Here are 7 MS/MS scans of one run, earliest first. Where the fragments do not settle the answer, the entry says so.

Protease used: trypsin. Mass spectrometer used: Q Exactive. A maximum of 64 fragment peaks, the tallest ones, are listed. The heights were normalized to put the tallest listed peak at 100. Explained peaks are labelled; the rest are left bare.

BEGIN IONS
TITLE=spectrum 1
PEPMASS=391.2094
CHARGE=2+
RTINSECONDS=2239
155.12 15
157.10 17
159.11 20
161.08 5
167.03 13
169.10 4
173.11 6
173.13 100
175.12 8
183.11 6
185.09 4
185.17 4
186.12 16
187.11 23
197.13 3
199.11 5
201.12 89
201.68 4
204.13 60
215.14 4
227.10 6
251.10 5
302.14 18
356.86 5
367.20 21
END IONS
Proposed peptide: unknown

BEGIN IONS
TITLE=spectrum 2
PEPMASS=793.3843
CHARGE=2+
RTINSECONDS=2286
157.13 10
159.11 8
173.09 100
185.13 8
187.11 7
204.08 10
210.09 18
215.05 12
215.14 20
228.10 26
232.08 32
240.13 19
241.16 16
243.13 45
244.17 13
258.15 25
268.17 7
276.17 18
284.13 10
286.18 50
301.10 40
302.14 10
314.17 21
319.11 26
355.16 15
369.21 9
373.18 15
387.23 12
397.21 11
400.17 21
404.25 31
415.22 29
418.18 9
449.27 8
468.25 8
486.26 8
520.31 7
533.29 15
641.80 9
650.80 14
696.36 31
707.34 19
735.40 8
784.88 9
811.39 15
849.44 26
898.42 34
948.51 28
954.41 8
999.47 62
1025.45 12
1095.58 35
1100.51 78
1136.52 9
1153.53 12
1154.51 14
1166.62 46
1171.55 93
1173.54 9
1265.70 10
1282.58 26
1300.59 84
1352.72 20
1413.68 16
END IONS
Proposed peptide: unknown
A peptide near this m/z would explain some peaks: AC[Carbamidomethyl]SVAFVNNTASSKK, 2+, precursor 792.40. Ions: 232.08 (b2), 319.11 (b3), 418.18 (b4), 449.27 (y4), 520.31 (y5), 735.40 (y7), 849.44 (y8), 948.51 (y9), 1095.58 (y10), 1166.62 (y11), 1352.72 (y13)

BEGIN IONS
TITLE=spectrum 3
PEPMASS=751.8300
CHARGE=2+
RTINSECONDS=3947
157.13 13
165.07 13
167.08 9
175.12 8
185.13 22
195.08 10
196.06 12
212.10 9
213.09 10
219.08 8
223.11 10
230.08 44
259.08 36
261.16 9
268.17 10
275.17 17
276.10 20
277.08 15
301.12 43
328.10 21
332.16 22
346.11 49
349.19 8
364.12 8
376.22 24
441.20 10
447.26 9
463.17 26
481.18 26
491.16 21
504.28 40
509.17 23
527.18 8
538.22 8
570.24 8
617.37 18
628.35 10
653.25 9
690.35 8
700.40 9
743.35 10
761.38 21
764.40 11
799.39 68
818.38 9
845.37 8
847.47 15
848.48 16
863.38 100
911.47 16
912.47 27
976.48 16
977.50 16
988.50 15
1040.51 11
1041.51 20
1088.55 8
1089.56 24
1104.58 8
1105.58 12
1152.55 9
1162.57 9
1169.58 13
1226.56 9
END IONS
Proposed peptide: unidentified

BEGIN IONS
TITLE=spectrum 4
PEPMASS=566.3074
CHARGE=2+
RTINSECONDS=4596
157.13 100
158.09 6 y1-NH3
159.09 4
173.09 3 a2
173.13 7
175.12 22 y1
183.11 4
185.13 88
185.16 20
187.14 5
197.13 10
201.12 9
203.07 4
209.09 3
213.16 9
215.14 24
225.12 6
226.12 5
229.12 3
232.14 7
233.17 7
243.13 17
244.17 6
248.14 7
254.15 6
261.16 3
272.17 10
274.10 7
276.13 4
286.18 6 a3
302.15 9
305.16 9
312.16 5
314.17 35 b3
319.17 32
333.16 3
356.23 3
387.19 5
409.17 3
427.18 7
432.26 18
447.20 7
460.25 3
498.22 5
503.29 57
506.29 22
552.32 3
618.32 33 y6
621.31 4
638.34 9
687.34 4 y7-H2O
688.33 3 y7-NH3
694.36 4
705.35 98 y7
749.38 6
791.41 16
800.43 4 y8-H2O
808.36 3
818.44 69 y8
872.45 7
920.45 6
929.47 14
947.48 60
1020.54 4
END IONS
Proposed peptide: EAIISSSPATR (70%)

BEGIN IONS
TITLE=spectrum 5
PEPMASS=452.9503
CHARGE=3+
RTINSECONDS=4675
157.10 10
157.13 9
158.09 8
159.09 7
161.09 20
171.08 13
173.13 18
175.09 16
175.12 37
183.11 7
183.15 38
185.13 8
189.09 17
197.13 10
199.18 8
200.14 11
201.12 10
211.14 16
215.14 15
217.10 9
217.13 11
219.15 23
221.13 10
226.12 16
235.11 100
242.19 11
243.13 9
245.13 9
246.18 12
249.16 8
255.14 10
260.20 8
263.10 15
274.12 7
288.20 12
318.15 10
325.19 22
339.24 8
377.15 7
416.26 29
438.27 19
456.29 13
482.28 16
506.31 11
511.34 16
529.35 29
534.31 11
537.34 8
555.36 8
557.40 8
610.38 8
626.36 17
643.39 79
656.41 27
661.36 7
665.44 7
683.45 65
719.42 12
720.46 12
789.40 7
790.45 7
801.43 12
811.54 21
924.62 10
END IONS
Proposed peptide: unknown

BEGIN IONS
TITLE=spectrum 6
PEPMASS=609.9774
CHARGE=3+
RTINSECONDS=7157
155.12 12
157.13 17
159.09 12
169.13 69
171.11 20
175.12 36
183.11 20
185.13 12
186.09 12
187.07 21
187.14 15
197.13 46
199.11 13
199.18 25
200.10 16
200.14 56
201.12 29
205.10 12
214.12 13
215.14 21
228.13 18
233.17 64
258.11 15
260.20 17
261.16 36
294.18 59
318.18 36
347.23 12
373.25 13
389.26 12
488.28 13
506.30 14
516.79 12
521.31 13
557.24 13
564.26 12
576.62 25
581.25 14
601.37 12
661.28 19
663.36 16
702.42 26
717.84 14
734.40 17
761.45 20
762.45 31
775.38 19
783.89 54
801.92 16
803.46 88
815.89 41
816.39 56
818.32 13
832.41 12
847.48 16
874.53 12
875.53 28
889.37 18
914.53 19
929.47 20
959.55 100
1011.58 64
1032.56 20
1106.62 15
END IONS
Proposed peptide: not identified

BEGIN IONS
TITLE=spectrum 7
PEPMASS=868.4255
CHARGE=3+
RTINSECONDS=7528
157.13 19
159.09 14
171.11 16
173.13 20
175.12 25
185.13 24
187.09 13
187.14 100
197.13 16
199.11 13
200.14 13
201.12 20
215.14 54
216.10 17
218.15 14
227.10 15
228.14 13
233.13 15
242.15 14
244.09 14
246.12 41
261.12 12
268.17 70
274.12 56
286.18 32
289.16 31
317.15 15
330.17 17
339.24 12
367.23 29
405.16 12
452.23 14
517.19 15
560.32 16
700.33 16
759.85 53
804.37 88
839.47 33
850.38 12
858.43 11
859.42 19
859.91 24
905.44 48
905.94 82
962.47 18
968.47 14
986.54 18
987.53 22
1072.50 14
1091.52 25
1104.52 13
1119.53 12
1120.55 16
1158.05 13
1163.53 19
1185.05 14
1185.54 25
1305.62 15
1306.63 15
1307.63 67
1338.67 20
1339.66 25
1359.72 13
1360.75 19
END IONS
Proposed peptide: unknown